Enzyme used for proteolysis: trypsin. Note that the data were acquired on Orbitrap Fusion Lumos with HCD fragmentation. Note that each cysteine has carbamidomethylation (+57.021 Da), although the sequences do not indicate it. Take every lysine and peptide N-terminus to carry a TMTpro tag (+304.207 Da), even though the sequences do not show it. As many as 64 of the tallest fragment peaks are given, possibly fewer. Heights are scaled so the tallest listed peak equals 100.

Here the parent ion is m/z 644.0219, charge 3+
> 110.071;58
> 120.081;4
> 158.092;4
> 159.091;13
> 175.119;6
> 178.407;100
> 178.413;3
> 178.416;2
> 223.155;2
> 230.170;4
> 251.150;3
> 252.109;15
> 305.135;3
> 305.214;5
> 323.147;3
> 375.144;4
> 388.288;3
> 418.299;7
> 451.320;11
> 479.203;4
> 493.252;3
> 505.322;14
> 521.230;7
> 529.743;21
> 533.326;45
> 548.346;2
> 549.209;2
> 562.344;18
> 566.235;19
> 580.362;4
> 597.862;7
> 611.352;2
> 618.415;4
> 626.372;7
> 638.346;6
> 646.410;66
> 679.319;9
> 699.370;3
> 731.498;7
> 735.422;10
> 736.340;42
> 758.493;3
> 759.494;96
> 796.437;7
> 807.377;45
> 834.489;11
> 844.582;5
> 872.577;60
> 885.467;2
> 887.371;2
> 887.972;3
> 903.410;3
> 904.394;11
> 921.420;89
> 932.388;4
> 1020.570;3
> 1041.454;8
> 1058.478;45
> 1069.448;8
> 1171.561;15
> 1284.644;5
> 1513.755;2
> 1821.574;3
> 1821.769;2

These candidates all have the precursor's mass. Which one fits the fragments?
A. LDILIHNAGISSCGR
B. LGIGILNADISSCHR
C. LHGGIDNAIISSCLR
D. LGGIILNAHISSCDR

Final answer: A, LDILIHNAGISSCGR. b and y ion matches: 21 for A, 2 for B, 2 for C and 2 for D.

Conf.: firm
Identified fragments:
ion	m/z
imm(H)	110.071
y1-NH3	158.092
y1	175.119
internal IH-CO	223.155
internal IH	251.150
internal HN	252.109
cleaved tag	305.214
internal HNA	323.147
y3-NH3	375.144
b1	418.299
y4	479.203
b6^2	505.322
y10-NH3^2	521.230
y10^2	529.743
b2	533.326
y5-NH3	549.209
b7^2	562.344
y5	566.235
b8^2	597.862
a3	618.415
b9^2	626.372
parent-NH3^3	638.346
b3	646.410
y6	679.319
y13^2	699.370
a4	731.498
y7	736.340
b4	759.494
y8	807.377
a5	844.582
b5	872.577
y9-H2O	903.410
y9-NH3	904.394
y9	921.420
y10-NH3	1041.454
y10	1058.478
y11	1171.561
y12	1284.644